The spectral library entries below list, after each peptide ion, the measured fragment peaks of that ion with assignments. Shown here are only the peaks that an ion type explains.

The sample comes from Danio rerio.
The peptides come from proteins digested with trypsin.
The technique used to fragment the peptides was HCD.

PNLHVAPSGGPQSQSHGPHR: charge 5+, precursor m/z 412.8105
175.120	487	y1
212.104	115	b2
216.098	183	int. QS
224.104	107	int. PSG-H2O
242.114	140	int. PSG
281.161	154	b5++
299.136	201	int. PSGG
302.160	213	y5++
316.680	366	b6++
325.189	101	b3
345.676	200	y6++
377.521	106	y10+++
399.718	225	b8-H2O++
401.193	147	y7-NH3++
409.231	366	y3
428.228	195	b9-H2O++
437.233	310	b9++
444.217	105	y8-H2O++
453.222	657	y8++
462.247	370	b4
465.746	273	b10++
466.252	999	y4
508.246	168	y9-H2O++
508.738	665	y9-NH3++
561.315	147	b5
603.313	255	y5
632.354	675	b6
690.343	354	y6
Certainty: 99%

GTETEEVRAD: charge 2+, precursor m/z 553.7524
131.082	348	a2
141.066	437	b2-H2O
159.077	287	b2
203.103	165	int. TE-CO
213.088	174	int. TE-H2O
231.098	157	int. TE
270.109	239	b3-H2O
361.183	380	y3
460.252	600	y4
589.296	675	y5
700.330	142	y6-H2O
718.338	702	y6
819.386	999	y7
930.421	242	y8-H2O
948.428	492	y8
Certainty: 99%

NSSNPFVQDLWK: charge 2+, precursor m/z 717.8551
159.092	149	Imm-W
174.088	394	a2
184.072	110	b2-H2O
185.056	107	b2-NH3
202.083	736	b2
217.134	143	int. PF-CO
245.129	168	int. PF
271.104	227	b3-H2O
333.193	182	y2
344.198	94	int. PFV
385.147	120	b4-H2O
446.277	102	y3
472.257	99	int. PFVQ
516.780	261	y8++
561.305	191	y4
587.284	235	int. PFVQD
689.363	285	y5
700.367	148	int. PFVQDL
788.432	332	y6
935.501	210	y7
1032.553	999	y8
1146.596	124	y9
1233.630	128	y10
Certainty: 99%

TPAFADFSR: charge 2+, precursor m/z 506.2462
120.081	143	Imm-F
141.103	254	int. PA-CO
169.098	364	int. PA
171.113	380	a2
175.120	84	y1
181.098	29	b2-H2O
191.119	75	int. AF-CO
199.108	308	b2
219.114	49	int. AF
242.151	30	a3
245.126	36	y2-NH3
252.135	81	b3-H2O
262.152	36	y2
270.146	216	b3
316.166	63	int. PAF
334.140	34	int. FAD
392.195	30	y3-NH3
409.220	325	y3
455.725	299	y8++
524.248	185	y4
595.285	558	y5
742.353	906	y6
813.391	999	y7
910.447	165	y8
Certainty: 90%

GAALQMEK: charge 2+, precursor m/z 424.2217
101.071	999	a2
102.055	36	Imm-E
115.087	60	int. AA-CO
129.066	705	b2
129.103	116	y1-H2O
130.087	89	y1-NH3
143.082	39	int. AA
147.113	189	y1
157.134	287	int. AL-CO
185.129	109	int. AL
200.103	279	b3
242.150	133	int. LQ
243.080	22	int. ME-H2O
258.145	120	y2-H2O
260.107	39	int. QM
261.091	32	int. ME
276.156	142	y2
285.193	37	a4
313.188	199	b4
324.674	36	y5++
371.139	44	int. QME-H2O
373.191	29	int. LQM
389.150	61	int. QME
407.197	316	y3
444.228	31	int. ALQM
502.235	21	int. LQME
517.245	188	y4-H2O
518.228	296	y4-NH3
535.255	329	y4
648.340	383	y5
702.349	22	y6-NH3
719.377	507	y6
Certainty: 99%